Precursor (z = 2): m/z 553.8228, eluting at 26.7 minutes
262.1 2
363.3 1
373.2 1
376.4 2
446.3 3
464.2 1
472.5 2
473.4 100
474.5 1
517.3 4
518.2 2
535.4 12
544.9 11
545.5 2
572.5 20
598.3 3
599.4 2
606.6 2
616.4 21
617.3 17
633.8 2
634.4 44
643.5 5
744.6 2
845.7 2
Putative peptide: FNTTAVPK(tmt) (confident, 99%)
Modifications: a TMT 6/10/11-plex tag on K8 | Formula: C48[13C]4H84N11[15N]O14 | Calculated mass: 1105.6334 Da | Precursor mass error: -2.2 ppm | Explained intensity: 86% | Bond coverage: 5 of 7 | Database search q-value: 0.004 | Source protein: Myozenin-2 (Myoz2, Q9JJW5) | Position in protein: 139-146 | Organism: Mus musculus | Neutral mass: 1105.631 Da
Assigned peaks:
| m/z | ion |
|---|---|
| 446.3 | b4-H2O |
| 473.4 | y2 |
| 474.5 | y2 isotope |
| 517.3 | b5-H2O |
| 535.4 | b5 |
| 544.9 | prec-H2O++ |
| 572.5 | y3 |
| 616.4 | b6-H2O |
| 634.4 | b6 |
| 643.5 | y4 |
| 744.6 | y5 |
| 845.7 | y6 |

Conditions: Taxonomy: Mus musculus. Experimental condition: strain: Diversity Outbred; material: heart; mixed in run: 10 mice of ages 6, 12 and 18 months, both sexes. Enzyme used for proteolysis: trypsin. How were the spectra acquired? On Orbitrap Fusion, using CID. Fragments were measured at unit resolution, so match them within 0.5 m/z.